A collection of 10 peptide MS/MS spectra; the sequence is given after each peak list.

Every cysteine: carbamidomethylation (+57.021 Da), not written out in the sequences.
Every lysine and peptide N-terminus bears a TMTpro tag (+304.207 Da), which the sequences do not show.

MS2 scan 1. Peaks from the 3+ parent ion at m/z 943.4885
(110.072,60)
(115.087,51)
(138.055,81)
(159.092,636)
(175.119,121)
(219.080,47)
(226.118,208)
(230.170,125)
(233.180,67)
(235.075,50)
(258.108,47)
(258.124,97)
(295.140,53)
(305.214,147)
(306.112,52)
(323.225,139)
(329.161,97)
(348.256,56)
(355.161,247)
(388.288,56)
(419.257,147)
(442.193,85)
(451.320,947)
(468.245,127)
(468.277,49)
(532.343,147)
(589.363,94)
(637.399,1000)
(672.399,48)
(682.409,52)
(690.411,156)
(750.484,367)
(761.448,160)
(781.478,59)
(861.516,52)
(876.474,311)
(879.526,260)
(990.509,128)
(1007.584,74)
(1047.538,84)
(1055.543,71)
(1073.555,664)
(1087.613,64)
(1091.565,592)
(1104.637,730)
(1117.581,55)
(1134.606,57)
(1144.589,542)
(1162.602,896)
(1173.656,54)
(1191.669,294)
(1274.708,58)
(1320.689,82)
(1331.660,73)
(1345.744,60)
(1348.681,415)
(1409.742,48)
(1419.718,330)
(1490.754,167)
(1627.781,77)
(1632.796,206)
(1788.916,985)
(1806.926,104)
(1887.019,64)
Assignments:
* 451.320 = y1 +K
* 637.399 = y2 +W
* 750.484 = y3 +L
* 879.526 = y4 +E
* 1007.584 = y5 +Q
* 1104.637 = y6 +P
* 1191.669 = y7 +S
* 1409.742 = y9 +AM[Oxidation]
* 419.257 = b1 +N
* 532.343 = b2 +L
* 589.363 = b3 +G
* 690.411 = b4 +T
* 761.448 = b5 +A
* 876.474 = b6 +D
* 990.509 = b7 +N
* 1091.565 = b8 +T
* 1162.602 = b9 +A
* 1348.681 = b10 +W
* 1419.718 = b11 +A
* 1490.754 = b12 +A
* 861.516 = y4-H2O
* 1087.613 = y6-NH3
* 1173.656 = y7-H2O
* 1274.708 = y8-CH4SO
* 1320.689 = y8-H2O
* 1345.744 = y9-CH4SO
* 672.399 = b4-H2O
* 1073.555 = b8-H2O
* 1144.589 = b9-H2O
* 1331.660 = b10-NH3
* 1134.606 = a9
* 219.080 = internal-AM[Oxidation]
* 226.118 = internal-PQ
* 235.075 = internal-M[Oxidation]S
* 258.108 = internal-QE
* 258.124 = internal-AW
* 306.112 = internal-AM[Oxidation]S
* 329.161 = internal-AWA
* 355.161 = internal-PQE
* 442.193 = internal-SPQE
* 468.245 = internal-PQEL
* 159.092 = imm(W)
* 305.214 = cleaved tag
Proposed sequence: NLGTADNTAWAAM[Oxidation]SPQELWK
Estimated probability: 99%

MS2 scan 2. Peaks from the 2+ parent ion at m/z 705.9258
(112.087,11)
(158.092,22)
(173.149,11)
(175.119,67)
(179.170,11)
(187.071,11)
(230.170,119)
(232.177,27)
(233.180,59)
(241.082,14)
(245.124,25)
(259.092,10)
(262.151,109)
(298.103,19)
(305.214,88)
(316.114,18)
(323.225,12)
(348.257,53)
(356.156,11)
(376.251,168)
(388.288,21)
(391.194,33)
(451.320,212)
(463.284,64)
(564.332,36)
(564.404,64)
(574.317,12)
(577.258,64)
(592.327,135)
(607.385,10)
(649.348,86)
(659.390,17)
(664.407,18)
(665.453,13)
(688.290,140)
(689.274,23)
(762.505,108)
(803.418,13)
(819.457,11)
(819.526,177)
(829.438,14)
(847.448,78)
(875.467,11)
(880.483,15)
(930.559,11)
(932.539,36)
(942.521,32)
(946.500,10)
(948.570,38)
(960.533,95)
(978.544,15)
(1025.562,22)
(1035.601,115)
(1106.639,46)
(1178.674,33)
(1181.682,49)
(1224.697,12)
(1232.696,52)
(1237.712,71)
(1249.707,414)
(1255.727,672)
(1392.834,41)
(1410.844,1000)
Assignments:
* 451.320 = y1 +K
* 564.404 = y2 +L
* 665.453 = y3 +T
* 762.505 = y4 +P
* 819.526 = y5 +G
* 948.570 = y6 +E
* 1035.601 = y7 +S
* 376.251 = b1 +A
* 463.284 = b2 +S
* 592.327 = b3 +E
* 649.348 = b4 +G
* 847.448 = b6 +PT
* 960.533 = b7 +L
* 930.559 = y6-H2O
* 574.317 = b3-H2O
* 829.438 = b6-H2O
* 942.521 = b7-H2O
* 348.257 = a1
* 564.332 = a3
* 819.457 = a6
* 932.539 = a7
* 1410.844 = precursor
* 305.214 = cleaved tag
Proposed sequence: ASEGPTLK
Estimated probability: 99%

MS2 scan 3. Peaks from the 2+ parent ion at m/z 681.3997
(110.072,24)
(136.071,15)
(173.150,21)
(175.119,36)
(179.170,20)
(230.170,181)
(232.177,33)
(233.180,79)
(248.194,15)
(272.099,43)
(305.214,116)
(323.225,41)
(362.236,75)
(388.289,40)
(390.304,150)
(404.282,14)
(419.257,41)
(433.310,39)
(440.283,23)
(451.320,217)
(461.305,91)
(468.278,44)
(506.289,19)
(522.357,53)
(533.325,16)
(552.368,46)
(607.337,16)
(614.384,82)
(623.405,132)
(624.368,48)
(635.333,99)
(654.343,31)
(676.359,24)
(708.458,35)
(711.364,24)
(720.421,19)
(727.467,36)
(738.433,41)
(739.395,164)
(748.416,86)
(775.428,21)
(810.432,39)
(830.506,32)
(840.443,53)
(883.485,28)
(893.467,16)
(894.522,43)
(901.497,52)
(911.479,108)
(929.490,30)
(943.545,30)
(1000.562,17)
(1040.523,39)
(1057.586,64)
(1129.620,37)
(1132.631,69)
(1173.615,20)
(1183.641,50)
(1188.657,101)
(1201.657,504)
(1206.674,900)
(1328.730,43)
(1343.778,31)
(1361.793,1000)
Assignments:
* 451.320 = y1 +K
* 552.368 = y2 +T
* 708.458 = y4 +GV
* 419.257 = y5^2+ +E
* 894.522 = y6 +G
* 468.278 = b1 +Y
* 654.343 = b3 +GE
* 711.364 = b4 +G
* 810.432 = b5 +V
* 911.479 = b6 +T
* 433.310 = y1-H2O
* 893.467 = b6-H2O
* 440.283 = a1
* 883.485 = a6
* 1361.793 = precursor
* 305.214 = cleaved tag
Proposed sequence: YGEGVTK
Estimated probability: 90%

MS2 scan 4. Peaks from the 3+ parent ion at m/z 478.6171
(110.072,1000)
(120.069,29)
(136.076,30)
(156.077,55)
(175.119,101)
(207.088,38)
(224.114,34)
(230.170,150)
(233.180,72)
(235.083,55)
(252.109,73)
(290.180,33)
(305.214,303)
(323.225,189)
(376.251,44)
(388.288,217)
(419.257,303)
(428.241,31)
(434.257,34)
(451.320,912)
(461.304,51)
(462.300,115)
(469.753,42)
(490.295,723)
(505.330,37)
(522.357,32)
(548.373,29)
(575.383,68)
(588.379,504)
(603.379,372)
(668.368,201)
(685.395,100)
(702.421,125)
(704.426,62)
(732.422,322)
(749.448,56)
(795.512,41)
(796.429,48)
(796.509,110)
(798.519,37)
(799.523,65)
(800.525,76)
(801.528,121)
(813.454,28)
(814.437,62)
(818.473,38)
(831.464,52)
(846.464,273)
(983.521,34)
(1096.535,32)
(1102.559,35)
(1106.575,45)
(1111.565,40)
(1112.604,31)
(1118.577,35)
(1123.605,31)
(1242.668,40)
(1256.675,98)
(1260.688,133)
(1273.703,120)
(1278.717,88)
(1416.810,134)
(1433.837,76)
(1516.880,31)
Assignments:
* 451.320 = y1 +K
* 588.379 = y2 +H
* 702.421 = y3 +N
* 831.464 = y4 +E
* 419.257 = b1 +N
* 490.295 = b2 +A
* 603.379 = b3 +L
* 732.422 = b4 +E
* 846.464 = b5 +N
* 983.521 = b6 +H
* 685.395 = y3-NH3
* 813.454 = y4-H2O
* 814.437 = y4-NH3
* 462.300 = a2
* 575.383 = a3
* 704.426 = a4
* 818.473 = a5
* 1433.837 = precursor
* 224.114 = internal-NH-CO
* 252.109 = internal-NH
* 110.072 = imm(H)
* 305.214 = cleaved tag
Proposed sequence: NALENHK
Estimated probability: 99%

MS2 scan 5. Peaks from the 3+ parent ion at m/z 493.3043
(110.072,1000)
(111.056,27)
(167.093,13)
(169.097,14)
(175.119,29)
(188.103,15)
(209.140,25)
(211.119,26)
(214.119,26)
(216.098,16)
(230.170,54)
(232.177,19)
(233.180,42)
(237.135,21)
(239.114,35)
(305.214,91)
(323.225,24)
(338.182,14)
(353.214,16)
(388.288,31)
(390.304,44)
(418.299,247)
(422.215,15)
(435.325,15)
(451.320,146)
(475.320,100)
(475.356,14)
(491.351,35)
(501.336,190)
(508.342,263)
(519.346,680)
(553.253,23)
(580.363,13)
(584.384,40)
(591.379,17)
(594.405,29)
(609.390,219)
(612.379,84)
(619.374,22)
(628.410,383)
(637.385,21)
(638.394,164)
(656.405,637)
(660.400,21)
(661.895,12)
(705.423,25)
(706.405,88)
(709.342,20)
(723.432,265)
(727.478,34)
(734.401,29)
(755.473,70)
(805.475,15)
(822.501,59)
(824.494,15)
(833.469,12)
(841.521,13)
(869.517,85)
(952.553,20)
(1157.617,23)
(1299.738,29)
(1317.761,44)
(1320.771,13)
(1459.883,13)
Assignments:
* 451.320 = y1 +K
* 508.342 = y2 +G
* 609.390 = y3 +T
* 723.432 = y4 +N
* 822.501 = y5 +V
* 418.299 = b1 +L
* 519.346 = b2 +T
* 656.405 = b3 +H
* 755.473 = b4 +V
* 869.517 = b5 +N
* 591.379 = y3-H2O
* 705.423 = y4-H2O
* 706.405 = y4-NH3
* 353.214 = y4-H2O^2+
* 805.475 = y5-NH3
* 501.336 = b2-H2O
* 638.394 = b3-H2O
* 952.553 = b6-H2O
* 390.304 = a1
* 491.351 = a2
* 628.410 = a3
* 727.478 = a4
* 841.521 = a5
* 188.103 = internal-NT-CO
* 209.140 = internal-HV-CO
* 211.119 = internal-TH-CO
* 214.119 = internal-VN
* 216.098 = internal-NT
* 237.135 = internal-HV
* 239.114 = internal-TH
* 338.182 = internal-THV
* 110.072 = imm(H)
* 305.214 = cleaved tag
Proposed sequence: LTHVNTGK
Estimated probability: 99%

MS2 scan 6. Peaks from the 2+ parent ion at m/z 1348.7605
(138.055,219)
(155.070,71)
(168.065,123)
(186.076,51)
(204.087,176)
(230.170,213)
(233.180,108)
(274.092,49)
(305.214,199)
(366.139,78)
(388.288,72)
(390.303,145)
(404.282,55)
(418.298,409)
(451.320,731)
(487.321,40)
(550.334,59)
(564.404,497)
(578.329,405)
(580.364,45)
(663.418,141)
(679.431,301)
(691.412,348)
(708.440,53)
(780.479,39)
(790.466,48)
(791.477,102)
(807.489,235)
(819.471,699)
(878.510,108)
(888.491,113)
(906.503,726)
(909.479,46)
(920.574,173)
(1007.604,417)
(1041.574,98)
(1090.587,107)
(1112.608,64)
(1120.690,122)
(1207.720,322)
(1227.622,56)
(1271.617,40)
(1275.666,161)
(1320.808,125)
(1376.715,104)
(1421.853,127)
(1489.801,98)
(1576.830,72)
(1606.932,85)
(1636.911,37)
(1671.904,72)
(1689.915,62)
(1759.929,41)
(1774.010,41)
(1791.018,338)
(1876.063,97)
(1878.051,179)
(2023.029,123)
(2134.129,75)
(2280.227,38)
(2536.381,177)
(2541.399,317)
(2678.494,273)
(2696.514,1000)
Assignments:
* 451.320 = y1 +K
* 564.404 = y2 +L
* 679.431 = y3 +D
* 807.489 = y4 +Q
* 920.574 = y5 +L
* 1007.604 = y6 +S
* 1120.690 = y7 +L
* 1207.720 = y8 +S
* 1320.808 = y9 +L
* 1421.853 = y10 +T
* 1606.932 = y12 +GQ
* 1791.018 = y14 +PS
* 1878.051 = y15 +S
* 418.298 = b1 +L
* 578.329 = b2 +C
* 691.412 = b3 +I
* 819.471 = b4 +Q
* 906.503 = b5 +S
* 1090.587 = b7 +PS
* 1275.666 = b9 +GQ
* 1376.715 = b10 +T
* 1489.801 = b11 +L
* 1576.830 = b12 +S
* 1689.915 = b13 +L
* 790.466 = y4-NH3
* 888.491 = b5-H2O
* 1671.904 = b13-H2O
* 1759.929 = b14-NH3
* 390.303 = a1
* 550.334 = a2
* 663.418 = a3
* 791.477 = a4
* 878.510 = a5
* 2696.514 = precursor
* 305.214 = cleaved tag
Proposed sequence: LCIQSPSGQTLSLSLQDLK
Estimated probability: 99%

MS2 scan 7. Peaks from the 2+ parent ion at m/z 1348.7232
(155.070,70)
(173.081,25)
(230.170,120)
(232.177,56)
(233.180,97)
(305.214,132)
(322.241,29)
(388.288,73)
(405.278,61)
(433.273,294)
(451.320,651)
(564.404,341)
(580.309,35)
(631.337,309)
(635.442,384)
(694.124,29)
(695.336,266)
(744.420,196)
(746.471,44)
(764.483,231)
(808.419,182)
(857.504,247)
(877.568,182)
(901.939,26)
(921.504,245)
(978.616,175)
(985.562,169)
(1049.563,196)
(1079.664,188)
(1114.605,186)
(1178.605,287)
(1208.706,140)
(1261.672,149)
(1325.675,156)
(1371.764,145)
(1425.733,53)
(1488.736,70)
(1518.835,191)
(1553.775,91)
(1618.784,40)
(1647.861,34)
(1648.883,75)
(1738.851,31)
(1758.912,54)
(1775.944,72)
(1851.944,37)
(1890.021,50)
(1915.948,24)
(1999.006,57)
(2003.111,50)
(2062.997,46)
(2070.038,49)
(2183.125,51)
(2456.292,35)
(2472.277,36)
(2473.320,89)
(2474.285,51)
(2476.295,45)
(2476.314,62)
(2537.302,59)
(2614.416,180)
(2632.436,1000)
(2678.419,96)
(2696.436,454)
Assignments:
* 451.320 = y1 +K
* 564.404 = y2 +L
* 635.442 = y3 +A
* 764.483 = y4 +E
* 877.568 = y5 +L
* 978.616 = y6 +T
* 1079.664 = y7 +T
* 1208.706 = y8 +E
* 1371.764 = y9 +Y
* 1518.835 = y10 +F
* 1775.944 = y12 +QE
* 433.273 = b1 +Q
* 580.309 = b2 +M[Oxidation]
* 695.336 = b3 +D
* 808.419 = b4 +L
* 921.504 = b5 +L
* 1049.563 = b6 +Q
* 1178.605 = b7 +E
* 1325.675 = b8 +F
* 1488.736 = b9 +Y
* 746.471 = y4-H2O
* 1758.912 = y12-NH3
* 631.337 = b3-CH4SO
* 744.420 = b4-CH4SO
* 857.504 = b5-CH4SO
* 985.562 = b6-CH4SO
* 1114.605 = b7-CH4SO
* 1261.672 = b8-CH4SO
* 1553.775 = b10-CH4SO
* 1915.948 = b13-NH3
* 405.278 = a1
* 2696.436 = precursor
* 305.214 = cleaved tag
Proposed sequence: QM[Oxidation]DLLQEFYETTLEALK
Estimated probability: 99%

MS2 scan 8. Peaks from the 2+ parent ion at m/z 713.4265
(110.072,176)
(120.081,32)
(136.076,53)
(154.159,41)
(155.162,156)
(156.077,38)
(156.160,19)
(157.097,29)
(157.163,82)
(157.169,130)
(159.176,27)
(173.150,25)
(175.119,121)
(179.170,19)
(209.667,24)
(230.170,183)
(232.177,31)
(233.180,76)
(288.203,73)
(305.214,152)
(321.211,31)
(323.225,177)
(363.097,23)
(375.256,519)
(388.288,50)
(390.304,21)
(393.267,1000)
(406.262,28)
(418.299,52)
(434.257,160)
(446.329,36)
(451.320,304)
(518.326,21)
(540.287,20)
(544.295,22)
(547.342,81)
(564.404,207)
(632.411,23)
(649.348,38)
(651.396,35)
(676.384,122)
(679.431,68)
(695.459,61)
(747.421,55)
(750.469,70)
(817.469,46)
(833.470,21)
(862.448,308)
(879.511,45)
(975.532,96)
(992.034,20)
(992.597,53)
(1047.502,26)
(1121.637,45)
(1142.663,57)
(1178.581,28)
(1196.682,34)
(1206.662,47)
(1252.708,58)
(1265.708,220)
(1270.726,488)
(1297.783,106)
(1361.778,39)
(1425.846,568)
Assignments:
* 451.320 = y1 +K
* 564.404 = y2 +I
* 679.431 = y3 +D
* 750.469 = y4 +A
* 879.511 = y5 +E
* 992.597 = y6 +L
* 434.257 = b1 +E
* 547.342 = b2 +L
* 676.384 = b3 +E
* 747.421 = b4 +A
* 862.448 = b5 +D
* 975.532 = b6 +I
* 406.262 = a1
* 1425.846 = precursor
* 305.214 = cleaved tag
Proposed sequence: ELEADIK
Estimated probability: 99%

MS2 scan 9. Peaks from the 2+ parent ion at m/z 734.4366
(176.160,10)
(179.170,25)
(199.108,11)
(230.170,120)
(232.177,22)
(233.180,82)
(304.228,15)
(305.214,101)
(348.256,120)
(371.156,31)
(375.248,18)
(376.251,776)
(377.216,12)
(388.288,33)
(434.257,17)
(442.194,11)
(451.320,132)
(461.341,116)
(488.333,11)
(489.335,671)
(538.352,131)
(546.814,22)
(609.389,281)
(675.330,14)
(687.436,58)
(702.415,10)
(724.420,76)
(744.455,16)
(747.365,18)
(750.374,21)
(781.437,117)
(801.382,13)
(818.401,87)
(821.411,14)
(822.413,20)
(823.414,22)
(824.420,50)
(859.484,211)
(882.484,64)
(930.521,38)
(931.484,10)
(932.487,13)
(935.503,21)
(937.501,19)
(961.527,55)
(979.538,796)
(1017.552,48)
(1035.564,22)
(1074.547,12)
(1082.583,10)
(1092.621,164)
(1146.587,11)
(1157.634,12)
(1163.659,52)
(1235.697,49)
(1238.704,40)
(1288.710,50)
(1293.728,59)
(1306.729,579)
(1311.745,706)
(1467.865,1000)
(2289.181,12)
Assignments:
* 451.320 = y1 +K
* 538.352 = y2 +S
* 609.389 = y3 +A
* 724.420 = y4 +D
* 781.437 = y5 +G
* 882.484 = y6 +T
* 979.538 = y7 +P
* 1092.621 = y8 +L
* 546.814 = y8^2+
* 376.251 = b1 +A
* 489.335 = b2 +L
* 687.436 = b4 +PT
* 744.455 = b5 +G
* 859.484 = b6 +D
* 930.521 = b7 +A
* 1017.552 = b8 +S
* 961.527 = y7-H2O
* 348.256 = a1
* 461.341 = a2
* 1467.865 = precursor
* 199.108 = internal-PT
* 371.156 = internal-PTGD
* 442.194 = internal-PTGDA
* 305.214 = cleaved tag
Proposed sequence: ALPTGDASK
Estimated probability: 99%

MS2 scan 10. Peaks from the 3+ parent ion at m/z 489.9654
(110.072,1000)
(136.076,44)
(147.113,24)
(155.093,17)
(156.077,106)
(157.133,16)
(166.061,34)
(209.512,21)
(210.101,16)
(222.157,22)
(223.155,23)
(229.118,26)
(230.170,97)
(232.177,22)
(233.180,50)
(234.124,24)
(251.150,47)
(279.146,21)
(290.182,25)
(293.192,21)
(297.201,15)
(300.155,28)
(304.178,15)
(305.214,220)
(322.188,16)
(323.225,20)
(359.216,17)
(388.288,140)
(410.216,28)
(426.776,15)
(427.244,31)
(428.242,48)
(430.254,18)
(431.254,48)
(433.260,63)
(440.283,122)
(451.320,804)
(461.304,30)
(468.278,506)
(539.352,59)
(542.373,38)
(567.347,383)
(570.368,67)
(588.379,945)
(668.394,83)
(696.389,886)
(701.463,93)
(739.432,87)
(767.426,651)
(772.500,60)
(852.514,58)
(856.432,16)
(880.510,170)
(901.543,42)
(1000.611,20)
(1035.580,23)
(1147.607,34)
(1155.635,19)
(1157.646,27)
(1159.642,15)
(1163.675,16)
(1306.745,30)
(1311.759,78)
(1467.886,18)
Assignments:
* 451.320 = y1 +K
* 588.379 = y2 +H
* 701.463 = y3 +L
* 772.500 = y4 +A
* 901.543 = y5 +E
* 1000.611 = y6 +V
* 468.278 = b1 +Y
* 567.347 = b2 +V
* 696.389 = b3 +E
* 767.426 = b4 +A
* 880.510 = b5 +L
* 570.368 = y2-H2O
* 440.283 = a1
* 539.352 = a2
* 668.394 = a3
* 739.432 = a4
* 852.514 = a5
* 1467.886 = precursor
* 223.155 = internal-LH-CO
* 229.118 = internal-VE
* 251.150 = internal-LH
* 300.155 = internal-VEA
* 322.188 = internal-ALH
* 110.072 = imm(H)
* 136.076 = imm(Y)
* 305.214 = cleaved tag
Proposed sequence: YVEALHK
Estimated probability: 99%

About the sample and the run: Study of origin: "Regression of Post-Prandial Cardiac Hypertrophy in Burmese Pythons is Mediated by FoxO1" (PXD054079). The sample material stems from Python bivittatus. Proteolytic enzyme: trypsin. MS used: Q Exactive HF-X. Note that fragments of known charge are reported as if singly charged.